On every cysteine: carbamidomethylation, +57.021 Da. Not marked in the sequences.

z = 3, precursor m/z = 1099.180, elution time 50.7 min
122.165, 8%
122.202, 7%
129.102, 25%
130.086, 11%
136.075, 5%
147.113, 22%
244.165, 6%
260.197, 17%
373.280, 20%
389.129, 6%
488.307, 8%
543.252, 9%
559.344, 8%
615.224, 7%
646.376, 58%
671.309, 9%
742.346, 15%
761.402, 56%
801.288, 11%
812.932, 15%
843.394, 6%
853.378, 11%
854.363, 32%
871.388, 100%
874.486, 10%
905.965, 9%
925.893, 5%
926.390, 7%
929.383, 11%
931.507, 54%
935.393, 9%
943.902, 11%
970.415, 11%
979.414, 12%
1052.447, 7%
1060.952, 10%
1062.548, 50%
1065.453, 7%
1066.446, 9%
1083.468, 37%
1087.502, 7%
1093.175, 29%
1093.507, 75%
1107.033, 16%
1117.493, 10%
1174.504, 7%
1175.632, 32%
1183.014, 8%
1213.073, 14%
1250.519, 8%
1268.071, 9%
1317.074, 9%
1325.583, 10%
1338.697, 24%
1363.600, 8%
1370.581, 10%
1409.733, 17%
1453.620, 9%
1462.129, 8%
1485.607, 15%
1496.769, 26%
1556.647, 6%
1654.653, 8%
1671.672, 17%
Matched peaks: 147.113 -> y_1 +K; 260.197 -> y_2 +L; 373.280 -> y_3 +L; 488.307 -> y_4 +D; 559.344 -> y_5 +A; 646.376 -> y_6 +S; 761.402 -> y_7 +N[Deamidated]; 874.486 -> y_8 +L; 931.507 -> y_9 +G; 1062.548 -> y_10 +M; 1175.632 -> y_11 +L; 1338.697 -> y_12 +Y; 1409.733 -> y_13 +A; 1496.769 -> y_14 +S; 812.932 -> y_15++ +K; 905.965 -> y_17++ +AD; 1107.033 -> y_21++; 1213.073 -> y_23++ +PD; 543.252 -> b_4; 671.309 -> b_5 +Q; 742.346 -> b_6 +A; 871.388 -> b_7 +E; 1083.468 -> b_9 +PD; 1370.581 -> b_12 +GTE; 1485.607 -> b_13 +D; 1556.647 -> b_14 +A; 1671.672 -> b_15 +D; 943.902 -> b_17++ +KS; 979.414 -> b_18++ +A; 1060.952 -> b_19++ +Y; 1117.493 -> b_20++ +L; 1183.014 -> b_21++ +M; 1268.071 -> b_23++ +GL; 1325.583 -> b_24++ +N[Deamidated]; 1462.129 -> b_27++ +SAD; 129.102 -> y_1-H2O; 130.086 -> y_1-NH3; 853.378 -> b_7-H2O; 854.363 -> b_7-NH3; 1065.453 -> b_9-H2O; 1066.446 -> b_9-NH3; 1654.653 -> b_15-NH3; 935.393 -> b_17-NH3++; 970.415 -> b_18-H2O++; 1052.447 -> b_19-NH3++; 1174.504 -> b_21-NH3++; 1317.074 -> b_24-NH3++; 1453.620 -> b_27-NH3++; 843.394 -> a_7; 1093.175 -> parent-H2O+++; 1093.507 -> parent-NH3+++; 389.129 -> int. N[Deamidated]SAD; 615.224 -> int. PDGTED; 136.075 -> imm. Y
Likeliest peptide: QREEQAEPDGTEDADKSAYLMGLN[Deamidated]SADLLK
Probability correct: 99%
Close rivals: n/a
Modified residues: deamidation on N24
Formula: C137H219N37O55S
Calculated mass: 3294.5198 Da
Matched intensity: 93%
From protein: Myosin-6 (MYH6, P13533)
Location: 369-398
Taxon: Homo sapiens
Measured neutral mass: 3294.518 Da
Stretches of unproven order: Q1-E4, P8-D9, G10-E12

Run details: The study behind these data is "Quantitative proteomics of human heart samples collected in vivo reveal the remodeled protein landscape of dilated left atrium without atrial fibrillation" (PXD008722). Sample organism: Homo sapiens. The sample: material: right atrium biopsy; clinical group: mitral valve regurgitation; fraction: 12. The protease used was trypsin. Instrument and fragmentation method: Q Exactive, HCD.